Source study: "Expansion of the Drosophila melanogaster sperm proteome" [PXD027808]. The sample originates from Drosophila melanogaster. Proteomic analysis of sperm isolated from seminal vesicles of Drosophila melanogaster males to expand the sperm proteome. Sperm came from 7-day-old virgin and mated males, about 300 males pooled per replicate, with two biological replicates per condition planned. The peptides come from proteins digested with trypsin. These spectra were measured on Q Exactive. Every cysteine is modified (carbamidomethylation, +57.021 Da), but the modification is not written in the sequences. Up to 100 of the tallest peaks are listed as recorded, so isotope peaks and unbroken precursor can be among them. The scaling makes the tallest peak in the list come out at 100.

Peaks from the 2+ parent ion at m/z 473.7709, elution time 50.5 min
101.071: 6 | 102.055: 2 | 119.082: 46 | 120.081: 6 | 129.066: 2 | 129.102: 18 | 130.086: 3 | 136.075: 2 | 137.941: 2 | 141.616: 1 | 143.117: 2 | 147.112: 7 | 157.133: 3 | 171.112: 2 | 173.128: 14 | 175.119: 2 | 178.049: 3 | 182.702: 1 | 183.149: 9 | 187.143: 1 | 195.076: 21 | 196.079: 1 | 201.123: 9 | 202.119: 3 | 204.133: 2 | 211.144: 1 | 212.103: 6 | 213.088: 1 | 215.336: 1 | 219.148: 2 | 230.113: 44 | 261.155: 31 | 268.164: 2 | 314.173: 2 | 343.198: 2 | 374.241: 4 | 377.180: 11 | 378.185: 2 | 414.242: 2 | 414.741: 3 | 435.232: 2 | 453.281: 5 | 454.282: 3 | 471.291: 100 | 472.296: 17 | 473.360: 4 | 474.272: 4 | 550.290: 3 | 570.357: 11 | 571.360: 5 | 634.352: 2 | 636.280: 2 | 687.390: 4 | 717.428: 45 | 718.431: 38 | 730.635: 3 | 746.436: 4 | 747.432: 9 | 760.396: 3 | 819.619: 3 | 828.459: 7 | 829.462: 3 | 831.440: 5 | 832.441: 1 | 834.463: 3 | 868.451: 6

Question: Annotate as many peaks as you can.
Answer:
| m/z | ion |
|---|---|
| 101.071 | imm(Q) |
| 120.081 | imm(F) |
| 129.102 | y1-H2O |
| 130.086 | y1-NH3 |
| 143.117 | internal IG-CO |
| 147.112 | y1 |
| 171.112 | internal IG |
| 183.149 | internal PI-CO |
| 202.119 | a2 |
| 204.133 | y2 |
| 211.144 | internal PI |
| 212.103 | b2-H2O |
| 213.088 | b2-NH3 |
| 230.113 | b2 |
| 261.155 | y3 |
| 268.164 | internal PIG |
| 374.241 | y4 |
| 377.180 | b3 |
| 378.185 | b3 isotope |
| 471.291 | y5 |
| 472.296 | y5 isotope |
| 570.357 | y6 |
| 571.360 | y6 isotope |
| 717.428 | y7 |
| 718.431 | y7 isotope |
| 828.459 | y8-NH3 |
| 829.462 | y8-NH3 isotope |

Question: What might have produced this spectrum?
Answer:
1. TQFVPIGGK	0.99

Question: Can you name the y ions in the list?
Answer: y1, y2, y3, y4, y5, y6 and y7.

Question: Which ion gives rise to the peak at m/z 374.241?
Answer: The annotation at m/z 374.241 is y4, which stands for the last 4 residues (IGGK), charge 1+.